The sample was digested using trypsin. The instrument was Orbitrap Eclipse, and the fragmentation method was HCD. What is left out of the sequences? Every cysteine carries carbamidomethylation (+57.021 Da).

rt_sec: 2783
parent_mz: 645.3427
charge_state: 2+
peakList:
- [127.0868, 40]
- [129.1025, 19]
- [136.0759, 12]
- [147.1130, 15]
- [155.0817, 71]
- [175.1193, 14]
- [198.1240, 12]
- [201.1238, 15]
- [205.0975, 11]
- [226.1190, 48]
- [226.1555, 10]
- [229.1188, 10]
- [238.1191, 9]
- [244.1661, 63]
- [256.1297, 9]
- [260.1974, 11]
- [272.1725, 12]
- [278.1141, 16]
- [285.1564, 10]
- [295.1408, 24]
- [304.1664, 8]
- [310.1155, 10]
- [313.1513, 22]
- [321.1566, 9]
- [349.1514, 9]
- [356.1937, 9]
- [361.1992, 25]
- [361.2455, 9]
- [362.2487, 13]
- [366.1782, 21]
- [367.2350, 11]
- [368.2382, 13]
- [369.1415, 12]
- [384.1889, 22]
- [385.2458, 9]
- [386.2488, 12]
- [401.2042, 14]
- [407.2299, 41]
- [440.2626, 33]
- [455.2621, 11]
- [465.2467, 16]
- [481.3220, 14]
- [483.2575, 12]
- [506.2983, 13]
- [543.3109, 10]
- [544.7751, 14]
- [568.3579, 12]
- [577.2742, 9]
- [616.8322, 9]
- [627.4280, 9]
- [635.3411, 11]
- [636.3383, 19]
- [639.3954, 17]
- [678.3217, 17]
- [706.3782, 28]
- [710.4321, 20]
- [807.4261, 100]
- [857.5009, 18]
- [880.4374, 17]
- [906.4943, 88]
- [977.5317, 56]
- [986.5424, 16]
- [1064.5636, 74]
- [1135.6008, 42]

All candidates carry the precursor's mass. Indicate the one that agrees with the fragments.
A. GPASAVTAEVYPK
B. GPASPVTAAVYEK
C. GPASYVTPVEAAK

A, namely GPASAVTAEVYPK. Matching b and y ions: 17 for A, 8 for B and 8 for C.

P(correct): 99%
Assigned peaks:
807.4261 y7
906.4943 y8
1064.5636 y10
155.0817 b2
244.1661 y2
977.5317 y9
226.1190 b3
1135.6008 y11
407.2299 y3
127.0868 a2
706.3782 y6
295.1408 b4-18
384.1889 b5
313.1513 b4
366.1782 b5-18
129.1025 y1-18
636.3383 precursor-18^2
465.2467 b6-18
147.1130 y1
201.1238 int VT
401.2042 int VTAE
506.2983 y4
483.2575 b6
198.1240 a3
136.0759 imm(Y)
635.3411 y5
455.2621 a6
226.1555 y2-18
229.1188 int EV
285.1564 a4
256.1297 int PAS
238.1191 int PAS-18
616.8322 y12^2
356.1937 a5